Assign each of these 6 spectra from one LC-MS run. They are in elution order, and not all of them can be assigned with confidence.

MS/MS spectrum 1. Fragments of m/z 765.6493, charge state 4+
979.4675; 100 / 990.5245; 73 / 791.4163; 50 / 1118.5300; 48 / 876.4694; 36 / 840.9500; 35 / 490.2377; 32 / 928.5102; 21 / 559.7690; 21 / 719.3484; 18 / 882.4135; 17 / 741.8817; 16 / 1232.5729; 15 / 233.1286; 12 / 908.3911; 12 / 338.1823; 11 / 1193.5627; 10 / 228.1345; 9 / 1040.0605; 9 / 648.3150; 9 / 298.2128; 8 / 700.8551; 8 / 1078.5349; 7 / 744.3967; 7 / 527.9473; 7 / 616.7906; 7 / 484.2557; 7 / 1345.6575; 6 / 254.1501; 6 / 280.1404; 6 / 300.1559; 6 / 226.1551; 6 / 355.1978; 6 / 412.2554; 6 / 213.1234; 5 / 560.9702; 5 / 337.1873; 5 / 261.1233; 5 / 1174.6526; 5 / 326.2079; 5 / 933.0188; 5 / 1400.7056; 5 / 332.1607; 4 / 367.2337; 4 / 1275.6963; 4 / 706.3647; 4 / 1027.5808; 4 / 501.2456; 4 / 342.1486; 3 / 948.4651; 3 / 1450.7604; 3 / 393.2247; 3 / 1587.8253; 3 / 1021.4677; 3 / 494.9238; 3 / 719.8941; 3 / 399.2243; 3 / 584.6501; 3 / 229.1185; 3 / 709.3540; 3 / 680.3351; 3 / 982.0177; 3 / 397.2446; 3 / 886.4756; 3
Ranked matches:
* AHALHSAQQDRPVAVVALDVPYAFYYR picked at isotope +2	0.99
Mods: none
Explained intensity: 67%
Bond coverage: 15 of 26
Protein: VWFA and cache domain-containing protein CG16868 (CG16868, Q5BI42)
Ion assignments:
979.4675; 100 y7 / 990.5245; 73 b19^2 / 791.4163; 50 b15^2 / 1118.5300; 48 unassigned / 876.4694; 36 b17^2 / 840.9500; 35 b16^2 / 490.2377; 32 y7^2 / 928.5102; 21 unassigned / 559.7690; 21 unassigned / 719.3484; 18 y5 / 882.4135; 17 y6 / 741.8817; 16 b14^2 / 1232.5729; 15 unassigned / 233.1286; 12 int(PY-CO) / 908.3911; 12 unassigned / 338.1823; 11 y2 / 1193.5627; 10 y9 / 228.1345; 9 unassigned / 1040.0605; 9 b20^2 / 648.3150; 9 y4 / 298.2128; 8 unassigned / 700.8551; 8 unassigned / 1078.5349; 7 y8 / 744.3967; 7 unassigned / 527.9473; 7 b15^3 / 616.7906; 7 unassigned / 484.2557; 7 unassigned / 1345.6575; 6 unassigned / 254.1501; 6 unassigned / 280.1404; 6 b3 / 300.1559; 6 b6-H2O^2 / 226.1551; 6 unassigned / 355.1978; 6 unassigned / 412.2554; 6 unassigned / 213.1234; 5 unassigned / 560.9702; 5 b16^3 / 337.1873; 5 unassigned / 261.1233; 5 int(PY) / 1174.6526; 5 unassigned / 326.2079; 5 unassigned / 933.0188; 5 b18^2 / 1400.7056; 5 unassigned / 332.1607; 4 int(PYA) / 367.2337; 4 int(PVAV) / 1275.6963; 4 unassigned / 706.3647; 4 b13^2 / 1027.5808; 4 unassigned / 501.2456; 4 y3 / 342.1486; 3 unassigned / 948.4651; 3 unassigned / 1450.7604; 3 unassigned / 393.2247; 3 b4 / 1587.8253; 3 unassigned / 1021.4677; 3 unassigned / 494.9238; 3 b14^3 / 719.8941; 3 unassigned / 399.2243; 3 int(VALD) / 584.6501; 3 b17^3 / 229.1185; 3 int(LD) / 709.3540; 3 unassigned / 680.3351; 3 y11-H2O^2 / 982.0177; 3 b19-NH3^2 / 397.2446; 3 unassigned / 886.4756; 3 unassigned

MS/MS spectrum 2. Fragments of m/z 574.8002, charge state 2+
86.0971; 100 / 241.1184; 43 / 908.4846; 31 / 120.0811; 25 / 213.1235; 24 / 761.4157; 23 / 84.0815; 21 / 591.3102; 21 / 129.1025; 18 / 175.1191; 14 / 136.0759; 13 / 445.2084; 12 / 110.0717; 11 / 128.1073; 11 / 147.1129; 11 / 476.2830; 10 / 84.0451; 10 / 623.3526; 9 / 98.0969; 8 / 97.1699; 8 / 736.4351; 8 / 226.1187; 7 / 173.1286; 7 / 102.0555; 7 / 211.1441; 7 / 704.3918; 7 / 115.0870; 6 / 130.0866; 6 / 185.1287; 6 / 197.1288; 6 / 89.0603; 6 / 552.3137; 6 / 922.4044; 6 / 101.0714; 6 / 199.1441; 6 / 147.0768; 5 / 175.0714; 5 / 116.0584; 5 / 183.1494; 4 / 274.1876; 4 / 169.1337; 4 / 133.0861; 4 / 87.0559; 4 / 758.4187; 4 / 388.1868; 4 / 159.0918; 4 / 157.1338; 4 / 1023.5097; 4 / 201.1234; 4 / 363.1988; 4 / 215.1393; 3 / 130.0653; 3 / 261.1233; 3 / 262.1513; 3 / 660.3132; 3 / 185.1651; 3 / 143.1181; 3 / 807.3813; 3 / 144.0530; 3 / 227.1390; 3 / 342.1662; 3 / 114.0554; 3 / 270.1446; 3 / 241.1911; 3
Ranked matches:
* [Delta:H(2)C(2)]-VDFGIDLTSR	0.85
* none of these	0.15
Mods: an acetaldehyde adduct on the N-terminus
Precursor mass error: -1.3 ppm
Explained intensity: 55%
Bond coverage: 9 of 9
Ion assignments:
86.0971; 100 imm. L/I / 241.1184; 43 b2 / 908.4846; 31 y8 / 120.0811; 25 imm. F / 213.1235; 24 a2 / 761.4157; 23 y7 / 84.0815; 21 unassigned / 591.3102; 21 y5 / 129.1025; 18 unassigned / 175.1191; 14 y1 / 136.0759; 13 unassigned / 445.2084; 12 b4 / 110.0717; 11 unassigned / 128.1073; 11 unassigned / 147.1129; 11 unassigned / 476.2830; 10 y4 / 84.0451; 10 unassigned / 623.3526; 9 unassigned / 98.0969; 8 a1 / 97.1699; 8 unassigned / 736.4351; 8 unassigned / 226.1187; 7 unassigned / 173.1286; 7 unassigned / 102.0555; 7 unassigned / 211.1441; 7 unassigned / 704.3918; 7 y6 / 115.0870; 6 unassigned / 130.0866; 6 unassigned / 185.1287; 6 unassigned / 197.1288; 6 int(LT-H2O) / 89.0603; 6 unassigned / 552.3137; 6 unassigned / 922.4044; 6 unassigned / 101.0714; 6 unassigned / 199.1441; 6 unassigned / 147.0768; 5 unassigned / 175.0714; 5 unassigned / 116.0584; 5 unassigned / 183.1494; 4 unassigned / 274.1876; 4 unassigned / 169.1337; 4 unassigned / 133.0861; 4 unassigned / 87.0559; 4 unassigned / 758.4187; 4 unassigned / 388.1868; 4 b3 / 159.0918; 4 unassigned / 157.1338; 4 unassigned / 1023.5097; 4 y9 / 201.1234; 4 unassigned / 363.1988; 4 y3 / 215.1393; 3 int(LT) / 130.0653; 3 unassigned / 261.1233; 3 unassigned / 262.1513; 3 y2 / 660.3132; 3 unassigned / 185.1651; 3 unassigned / 143.1181; 3 unassigned / 807.3813; 3 unassigned / 144.0530; 3 unassigned / 227.1390; 3 unassigned / 342.1662; 3 unassigned / 114.0554; 3 unassigned / 270.1446; 3 unassigned / 241.1911; 3 unassigned

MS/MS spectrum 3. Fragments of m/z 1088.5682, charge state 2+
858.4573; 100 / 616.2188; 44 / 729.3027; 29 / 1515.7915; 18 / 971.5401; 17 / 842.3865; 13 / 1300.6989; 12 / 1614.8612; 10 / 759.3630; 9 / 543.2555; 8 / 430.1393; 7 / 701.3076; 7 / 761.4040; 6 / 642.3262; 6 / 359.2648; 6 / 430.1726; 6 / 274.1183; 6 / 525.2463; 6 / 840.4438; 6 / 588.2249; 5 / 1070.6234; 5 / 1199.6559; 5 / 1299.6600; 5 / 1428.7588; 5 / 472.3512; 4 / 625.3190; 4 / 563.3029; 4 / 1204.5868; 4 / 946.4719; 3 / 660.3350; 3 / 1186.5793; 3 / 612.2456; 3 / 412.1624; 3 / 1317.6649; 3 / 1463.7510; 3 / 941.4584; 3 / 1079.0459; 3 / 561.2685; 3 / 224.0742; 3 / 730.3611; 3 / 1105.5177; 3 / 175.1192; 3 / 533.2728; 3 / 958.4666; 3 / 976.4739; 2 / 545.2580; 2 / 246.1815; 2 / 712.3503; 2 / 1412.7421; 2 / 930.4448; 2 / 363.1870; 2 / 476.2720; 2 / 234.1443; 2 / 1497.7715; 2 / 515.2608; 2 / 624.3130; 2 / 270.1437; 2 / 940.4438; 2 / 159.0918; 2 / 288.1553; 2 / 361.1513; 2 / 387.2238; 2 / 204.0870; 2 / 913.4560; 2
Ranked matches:
* SWSSIVSQTEVLPPTSIESK picked at isotope +1	0.99
Mods: none
Explained intensity: 59%
Bond coverage: 15 of 19
Protein: Muscle-specific protein 300 kDa, isoform G (Msp300, M9MRJ4)
Ion assignments:
858.4573; 100 y8 / 616.2188; 44 unassigned / 729.3027; 29 unassigned / 1515.7915; 18 y14 / 971.5401; 17 y9 / 842.3865; 13 unassigned / 1300.6989; 12 y12 / 1614.8612; 10 y15 / 759.3630; 9 unassigned / 543.2555; 8 b5-H2O / 430.1393; 7 unassigned / 701.3076; 7 unassigned / 761.4040; 6 y7 / 642.3262; 6 b6-H2O / 359.2648; 6 unassigned / 430.1726; 6 b4-H2O / 274.1183; 6 b2 / 525.2463; 6 unassigned / 840.4438; 6 y8-H2O / 588.2249; 5 unassigned / 1070.6234; 5 unassigned / 1199.6559; 5 y11 / 1299.6600; 5 b12-H2O / 1428.7588; 5 y13 / 472.3512; 4 unassigned / 625.3190; 4 int(PPTSIE) / 563.3029; 4 y5 / 1204.5868; 4 b11 / 946.4719; 3 unassigned / 660.3350; 3 b6 / 1186.5793; 3 b11-H2O / 612.2456; 3 unassigned / 412.1624; 3 unassigned / 1317.6649; 3 b12 / 1463.7510; 3 unassigned / 941.4584; 3 unassigned / 1079.0459; 3 unassigned / 561.2685; 3 b5 / 224.0742; 3 unassigned / 730.3611; 3 unassigned / 1105.5177; 3 b10 / 175.1192; 3 unassigned / 533.2728; 3 a5 / 958.4666; 3 b9-H2O / 976.4739; 2 b9 / 545.2580; 2 unassigned / 246.1815; 2 unassigned / 712.3503; 2 unassigned / 1412.7421; 2 unassigned / 930.4448; 2 unassigned / 363.1870; 2 y3 / 476.2720; 2 y4 / 234.1443; 2 y2 / 1497.7715; 2 y14-H2O / 515.2608; 2 unassigned / 624.3130; 2 unassigned / 270.1437; 2 int(SSI-H2O) / 940.4438; 2 unassigned / 159.0918; 2 imm. W / 288.1553; 2 int(SSI) / 361.1513; 2 b3 / 387.2238; 2 int(SSIV) / 204.0870; 2 unassigned / 913.4560; 2 unassigned

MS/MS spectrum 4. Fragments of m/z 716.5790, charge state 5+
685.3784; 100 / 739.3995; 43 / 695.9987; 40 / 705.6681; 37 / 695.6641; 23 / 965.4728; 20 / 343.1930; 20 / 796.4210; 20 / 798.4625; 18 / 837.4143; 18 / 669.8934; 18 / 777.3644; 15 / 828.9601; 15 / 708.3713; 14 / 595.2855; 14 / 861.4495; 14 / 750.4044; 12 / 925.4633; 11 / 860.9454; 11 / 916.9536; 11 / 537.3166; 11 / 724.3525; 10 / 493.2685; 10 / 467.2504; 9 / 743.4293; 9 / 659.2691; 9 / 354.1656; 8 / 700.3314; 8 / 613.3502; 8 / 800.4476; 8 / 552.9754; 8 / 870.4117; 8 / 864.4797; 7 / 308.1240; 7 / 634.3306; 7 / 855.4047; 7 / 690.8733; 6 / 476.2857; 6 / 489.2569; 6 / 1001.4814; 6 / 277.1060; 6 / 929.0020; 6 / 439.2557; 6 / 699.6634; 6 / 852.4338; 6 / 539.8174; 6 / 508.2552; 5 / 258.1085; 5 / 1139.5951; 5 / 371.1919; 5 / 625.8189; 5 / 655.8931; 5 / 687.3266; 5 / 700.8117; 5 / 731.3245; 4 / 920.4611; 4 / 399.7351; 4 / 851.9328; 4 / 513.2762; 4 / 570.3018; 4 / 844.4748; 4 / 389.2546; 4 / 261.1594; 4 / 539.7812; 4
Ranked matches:
* SDKPLKNPVVFLFNGAEENPLQASHAFITQHK picked at isotope +2	0.90
Mods: none
Explained intensity: 34%
Bond coverage: 15 of 31
Ion assignments:
685.3784; 100 unassigned / 739.3995; 43 y13^2 / 695.9987; 40 unassigned / 705.6681; 37 unassigned / 695.6641; 23 unassigned / 965.4728; 20 unassigned / 343.1930; 20 unassigned / 796.4210; 20 y14^2 / 798.4625; 18 unassigned / 837.4143; 18 unassigned / 669.8934; 18 b12^2 / 777.3644; 15 unassigned / 828.9601; 15 b15^2 / 708.3713; 14 unassigned / 595.2855; 14 unassigned / 861.4495; 14 y15^2+i / 750.4044; 12 unassigned / 925.4633; 11 y16^2 / 860.9454; 11 y15^2 / 916.9536; 11 y16-NH3^2 / 537.3166; 11 unassigned / 724.3525; 10 unassigned / 493.2685; 10 y13^3 / 467.2504; 9 unassigned / 743.4293; 9 b13^2 / 659.2691; 9 unassigned / 354.1656; 8 unassigned / 700.3314; 8 unassigned / 613.3502; 8 b11^2 / 800.4476; 8 b14^2 / 552.9754; 8 b15^3 / 870.4117; 8 unassigned / 864.4797; 7 b16^2 / 308.1240; 7 unassigned / 634.3306; 7 y11^2 / 855.4047; 7 unassigned / 690.8733; 6 y12^2 / 476.2857; 6 unassigned / 489.2569; 6 unassigned / 1001.4814; 6 unassigned / 277.1060; 6 unassigned / 929.0020; 6 b17^2 / 439.2557; 6 unassigned / 699.6634; 6 unassigned / 852.4338; 6 y15-NH3^2 / 539.8174; 6 b10^2 / 508.2552; 5 unassigned / 258.1085; 5 int(GAE) / 1139.5951; 5 y10 / 371.1919; 5 unassigned / 625.8189; 5 y11-NH3^2 / 655.8931; 5 unassigned / 687.3266; 5 unassigned / 700.8117; 5 unassigned / 731.3245; 4 unassigned / 920.4611; 4 unassigned / 399.7351; 4 unassigned / 851.9328; 4 y15-H2O^2 / 513.2762; 4 y4 / 570.3018; 4 y10^2 / 844.4748; 4 y7 / 389.2546; 4 unassigned / 261.1594; 4 unassigned / 539.7812; 4 unassigned

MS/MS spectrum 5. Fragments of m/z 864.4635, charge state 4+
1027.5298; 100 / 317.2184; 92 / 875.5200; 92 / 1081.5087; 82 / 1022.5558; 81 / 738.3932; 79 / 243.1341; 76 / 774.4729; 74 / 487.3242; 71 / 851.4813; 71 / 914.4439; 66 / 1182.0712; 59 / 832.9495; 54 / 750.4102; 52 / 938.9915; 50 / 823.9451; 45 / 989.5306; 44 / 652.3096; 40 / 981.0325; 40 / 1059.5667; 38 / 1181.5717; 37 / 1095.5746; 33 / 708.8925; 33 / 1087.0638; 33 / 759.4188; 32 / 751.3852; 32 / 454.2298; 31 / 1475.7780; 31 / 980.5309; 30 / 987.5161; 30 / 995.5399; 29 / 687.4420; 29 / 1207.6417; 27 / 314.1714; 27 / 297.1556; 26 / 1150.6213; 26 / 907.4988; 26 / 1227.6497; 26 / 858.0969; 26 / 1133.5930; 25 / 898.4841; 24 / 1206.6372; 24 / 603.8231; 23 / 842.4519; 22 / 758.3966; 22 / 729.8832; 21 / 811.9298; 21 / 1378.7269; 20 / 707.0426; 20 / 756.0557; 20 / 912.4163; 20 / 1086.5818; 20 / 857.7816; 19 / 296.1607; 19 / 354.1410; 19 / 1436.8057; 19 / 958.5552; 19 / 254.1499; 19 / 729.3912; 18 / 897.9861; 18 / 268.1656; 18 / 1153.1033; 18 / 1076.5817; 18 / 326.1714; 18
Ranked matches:
* ELAPGGPAQLHPHTLPLTFPDLQM[Oxidation]TSTVGIIGK picked at isotope +2	0.90
Mods: oxidation on M24
Explained intensity: 45%
Bond coverage: 13 of 32
Protein: Protein argonaute-1 (AGO1, Q32KD4)
Ion assignments:
1027.5298; 100 unassigned / 317.2184; 92 y3 / 875.5200; 92 y9 / 1081.5087; 82 unassigned / 1022.5558; 81 y10 / 738.3932; 79 y14^2 / 243.1341; 76 b2 / 774.4729; 74 y8 / 487.3242; 71 y5 / 851.4813; 71 unassigned / 914.4439; 66 unassigned / 1182.0712; 59 unassigned / 832.9495; 54 unassigned / 750.4102; 52 unassigned / 938.9915; 50 unassigned / 823.9451; 45 unassigned / 989.5306; 44 b19^2 / 652.3096; 40 unassigned / 981.0325; 40 b19-H2O^2+i / 1059.5667; 38 unassigned / 1181.5717; 37 unassigned / 1095.5746; 33 b21^2 / 708.8925; 33 unassigned / 1087.0638; 33 b21-NH3^2 / 759.4188; 32 unassigned / 751.3852; 32 unassigned / 454.2298; 31 int(PDLQ) / 1475.7780; 31 y14 / 980.5309; 30 b19-H2O^2 / 987.5161; 30 unassigned / 995.5399; 29 unassigned / 687.4420; 29 y7 / 1207.6417; 27 unassigned / 314.1714; 27 b3 / 297.1556; 26 int(PAQ) / 1150.6213; 26 y11 / 907.4988; 26 unassigned / 1227.6497; 26 unassigned / 858.0969; 26 unassigned / 1133.5930; 25 y11-NH3 / 898.4841; 24 unassigned / 1206.6372; 24 unassigned / 603.8231; 23 unassigned / 842.4519; 22 unassigned / 758.3966; 22 unassigned / 729.8832; 21 y14-NH3^2 / 811.9298; 21 y15^2 / 1378.7269; 20 y13 / 707.0426; 20 unassigned / 756.0557; 20 unassigned / 912.4163; 20 unassigned / 1086.5818; 20 unassigned / 857.7816; 19 unassigned / 296.1607; 19 b3-H2O / 354.1410; 19 unassigned / 1436.8057; 19 unassigned / 958.5552; 19 y10-CH4SO / 254.1499; 19 unassigned / 729.3912; 18 y14-H2O^2 / 897.9861; 18 unassigned / 268.1656; 18 unassigned / 1153.1033; 18 unassigned / 1076.5817; 18 unassigned / 326.1714; 18 int(PDL)

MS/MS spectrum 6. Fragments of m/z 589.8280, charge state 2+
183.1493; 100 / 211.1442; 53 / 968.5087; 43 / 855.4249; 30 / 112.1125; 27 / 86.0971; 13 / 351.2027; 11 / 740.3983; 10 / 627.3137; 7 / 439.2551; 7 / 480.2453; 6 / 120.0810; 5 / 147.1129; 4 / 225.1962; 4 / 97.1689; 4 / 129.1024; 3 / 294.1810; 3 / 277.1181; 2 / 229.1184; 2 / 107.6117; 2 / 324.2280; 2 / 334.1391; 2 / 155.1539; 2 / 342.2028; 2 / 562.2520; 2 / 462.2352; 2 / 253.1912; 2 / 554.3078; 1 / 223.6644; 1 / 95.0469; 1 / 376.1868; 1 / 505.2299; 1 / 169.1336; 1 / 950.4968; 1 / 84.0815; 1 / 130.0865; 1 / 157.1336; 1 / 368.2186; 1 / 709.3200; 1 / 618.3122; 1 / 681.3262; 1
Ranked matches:
* [Delta:H(2)C(2)]-ALIDLFEGFK	0.55
* none of these	0.45
Ion assignments:
183.1493; 100 a2 / 211.1442; 53 b2 / 968.5087; 43 y8 / 855.4249; 30 y7 / 112.1125; 27 unassigned / 86.0971; 13 imm. L/I / 351.2027; 11 y3 / 740.3983; 10 y6 / 627.3137; 7 y5 / 439.2551; 7 b4 / 480.2453; 6 y4 / 120.0810; 5 imm. F / 147.1129; 4 y1 / 225.1962; 4 unassigned / 97.1689; 4 unassigned / 129.1024; 3 y1-H2O / 294.1810; 3 y2 / 277.1181; 2 int(FE) / 229.1184; 2 int(ID) / 107.6117; 2 unassigned / 324.2280; 2 b3 / 334.1391; 2 int(FEG) / 155.1539; 2 unassigned / 342.2028; 2 int(LID) / 562.2520; 2 unassigned / 462.2352; 2 y4-H2O / 253.1912; 2 unassigned / 554.3078; 1 unassigned / 223.6644; 1 unassigned / 95.0469; 1 unassigned / 376.1868; 1 int(DLF) / 505.2299; 1 int(DLFE) / 169.1336; 1 unassigned / 950.4968; 1 y8-H2O / 84.0815; 1 imm. K-NH3 / 130.0865; 1 y1-NH3 / 157.1336; 1 unassigned / 368.2186; 1 unassigned / 709.3200; 1 unassigned / 618.3122; 1 unassigned / 681.3262; 1 unassigned

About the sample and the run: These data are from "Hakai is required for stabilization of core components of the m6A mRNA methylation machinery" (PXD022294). The sample was taken from Drosophila melanogaster. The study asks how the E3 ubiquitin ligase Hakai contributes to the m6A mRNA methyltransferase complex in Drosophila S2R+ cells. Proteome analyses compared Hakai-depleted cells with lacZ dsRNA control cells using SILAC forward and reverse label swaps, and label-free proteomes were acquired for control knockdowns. Sample details: strain: S2R+; material: cells; genotype: control knockdown (lacZ dsRNA). The proteins had been digested by trypsin. Instrument: Q Exactive Plus, HCD.